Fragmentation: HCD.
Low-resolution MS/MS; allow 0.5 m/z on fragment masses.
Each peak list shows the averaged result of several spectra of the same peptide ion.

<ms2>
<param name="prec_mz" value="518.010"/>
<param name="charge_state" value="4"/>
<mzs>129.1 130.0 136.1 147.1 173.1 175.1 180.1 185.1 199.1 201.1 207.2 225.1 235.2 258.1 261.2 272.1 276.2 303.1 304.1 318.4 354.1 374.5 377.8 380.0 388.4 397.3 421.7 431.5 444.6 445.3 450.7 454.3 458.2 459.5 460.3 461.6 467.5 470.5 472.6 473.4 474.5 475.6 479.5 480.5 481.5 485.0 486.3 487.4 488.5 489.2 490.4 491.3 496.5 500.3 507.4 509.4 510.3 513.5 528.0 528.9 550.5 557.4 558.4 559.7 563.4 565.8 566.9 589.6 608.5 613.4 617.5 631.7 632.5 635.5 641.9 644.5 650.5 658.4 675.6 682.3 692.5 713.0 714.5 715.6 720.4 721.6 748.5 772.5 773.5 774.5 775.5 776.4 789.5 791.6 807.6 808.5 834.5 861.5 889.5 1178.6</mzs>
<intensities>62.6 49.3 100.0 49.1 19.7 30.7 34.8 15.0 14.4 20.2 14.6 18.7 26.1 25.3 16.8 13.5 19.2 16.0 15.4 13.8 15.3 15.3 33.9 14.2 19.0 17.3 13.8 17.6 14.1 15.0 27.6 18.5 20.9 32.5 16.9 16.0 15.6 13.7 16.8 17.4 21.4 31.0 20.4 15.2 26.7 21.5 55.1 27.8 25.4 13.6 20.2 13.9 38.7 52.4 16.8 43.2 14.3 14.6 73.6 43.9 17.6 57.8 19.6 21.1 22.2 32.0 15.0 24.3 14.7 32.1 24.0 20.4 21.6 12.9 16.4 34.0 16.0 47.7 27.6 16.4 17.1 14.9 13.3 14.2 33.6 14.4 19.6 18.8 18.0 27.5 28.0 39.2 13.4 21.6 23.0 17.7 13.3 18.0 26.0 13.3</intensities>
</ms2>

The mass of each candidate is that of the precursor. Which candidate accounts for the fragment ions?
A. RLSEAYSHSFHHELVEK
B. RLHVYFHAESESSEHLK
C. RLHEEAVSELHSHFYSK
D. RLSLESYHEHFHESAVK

A fits best.

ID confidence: high
Ions assigned: {"a1 or y1-H2O": 129.1, "imm(Y)": 136.1, "y1": 147.1, "y2": 276.2, "y6^2": 377.8, "b4": 486.3, "b13^3": 528.0, "b5": 557.4, "b5 13C": 558.4, "y9^2": 563.4, "y5": 617.5, "b11^2": 658.4, "y11^2": 675.6, "b6": 720.4, "b6 13C": 721.6, "b7-H2O": 789.5, "b13^2": 791.6, "b7": 807.6, "b10": 1178.6}